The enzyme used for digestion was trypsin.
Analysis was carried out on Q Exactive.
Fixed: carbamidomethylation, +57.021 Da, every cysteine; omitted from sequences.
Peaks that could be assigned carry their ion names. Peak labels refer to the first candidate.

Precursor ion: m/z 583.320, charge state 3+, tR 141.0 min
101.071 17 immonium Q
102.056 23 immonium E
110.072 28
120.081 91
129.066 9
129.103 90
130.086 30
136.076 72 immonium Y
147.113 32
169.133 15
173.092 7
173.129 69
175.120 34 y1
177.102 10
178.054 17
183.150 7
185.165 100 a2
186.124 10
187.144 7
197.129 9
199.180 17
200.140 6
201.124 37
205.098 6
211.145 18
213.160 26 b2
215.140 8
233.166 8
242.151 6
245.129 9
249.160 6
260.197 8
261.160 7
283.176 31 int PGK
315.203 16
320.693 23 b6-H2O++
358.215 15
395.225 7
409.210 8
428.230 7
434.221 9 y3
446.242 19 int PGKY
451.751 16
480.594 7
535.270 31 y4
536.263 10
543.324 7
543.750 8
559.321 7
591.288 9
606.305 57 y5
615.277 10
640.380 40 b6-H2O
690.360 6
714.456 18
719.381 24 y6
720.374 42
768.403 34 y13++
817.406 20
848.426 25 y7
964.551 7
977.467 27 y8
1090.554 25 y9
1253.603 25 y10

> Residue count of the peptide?
The peptide is 15 residues long.

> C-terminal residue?
That is arginine (R).

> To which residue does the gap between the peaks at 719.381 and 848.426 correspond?
The gap is 129.045, which matches glutamate (E), residue mass 129.043.

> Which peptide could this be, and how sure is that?
- VLPGKYLEEIATQMR (prob. 99%)

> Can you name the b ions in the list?
b2.

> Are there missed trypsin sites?
missed=1; after K5.

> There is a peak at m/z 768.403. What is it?
Identity of m/z 768.403: y13++ - the last 13 residues (PGKYLEEIATQMR), charge 2+.